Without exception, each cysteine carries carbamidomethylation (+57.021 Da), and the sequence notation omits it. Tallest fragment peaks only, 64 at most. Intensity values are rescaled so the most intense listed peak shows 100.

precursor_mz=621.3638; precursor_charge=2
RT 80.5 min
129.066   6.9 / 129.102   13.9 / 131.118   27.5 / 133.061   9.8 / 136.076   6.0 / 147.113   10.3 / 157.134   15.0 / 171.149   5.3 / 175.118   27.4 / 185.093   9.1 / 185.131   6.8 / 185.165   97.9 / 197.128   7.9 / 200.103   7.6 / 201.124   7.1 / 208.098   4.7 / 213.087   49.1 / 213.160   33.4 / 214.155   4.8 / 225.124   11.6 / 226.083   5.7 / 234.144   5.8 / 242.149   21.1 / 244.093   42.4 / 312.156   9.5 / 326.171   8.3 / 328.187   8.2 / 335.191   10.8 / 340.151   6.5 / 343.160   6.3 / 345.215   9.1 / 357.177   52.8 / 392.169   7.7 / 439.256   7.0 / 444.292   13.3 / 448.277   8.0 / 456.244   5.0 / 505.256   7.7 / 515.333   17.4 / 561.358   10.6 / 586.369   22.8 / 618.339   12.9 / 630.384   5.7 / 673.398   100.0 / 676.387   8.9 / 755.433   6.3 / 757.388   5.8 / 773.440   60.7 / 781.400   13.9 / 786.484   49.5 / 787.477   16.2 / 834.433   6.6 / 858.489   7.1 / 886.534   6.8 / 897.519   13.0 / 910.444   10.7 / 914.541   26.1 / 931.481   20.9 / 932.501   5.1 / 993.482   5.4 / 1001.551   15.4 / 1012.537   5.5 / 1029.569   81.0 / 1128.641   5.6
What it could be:
  LVDQLSAAGLVR	99%
Mods: none | Elemental formula: C54H96N16O17 | Theoretical neutral mass: 1240.7139 Da | Intensity explained: 59% | Organism: Cupriavidus metallidurans | Residues whose order the peaks leave open: G9-V11
Fragment annotation: 175.118 is y1; 444.292 is y4; 515.333 is y5; 586.369 is y6; 673.398 is y7; 786.484 is y8; 914.541 is y9; 1029.569 is y10; 1128.641 is y11; 213.160 is b2; 328.187 is b3; 456.244 is b4; 897.519 is y9-NH3; 1012.537 is y10-NH3; 781.400 is b8-NH3; 185.165 is a2; 129.066 is int. AG; 200.103 is int. AAG; 201.124 is int. LS; 214.155 is int. QL-CO; 242.149 is int. QL; 244.093 is int. DQ; 343.160 is int. VDQ; 357.177 is int. DQL
Probably co-isolated: ALM[+15.9949]EYLLCGR (2+), giving 392.169 is y3; 505.256 is y4; 618.339 is y5; 910.444 is y7

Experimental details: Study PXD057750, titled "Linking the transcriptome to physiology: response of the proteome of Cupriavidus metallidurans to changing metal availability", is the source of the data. This sample is of Cupriavidus metallidurans CH34 origin. Conditions of this sample: medium: Tris-buffered mineral salt medium with sodium gluconate. Digestion of the proteins employed trypsin. Spectra from Orbitrap Exploris 480, fragmentation method HCD.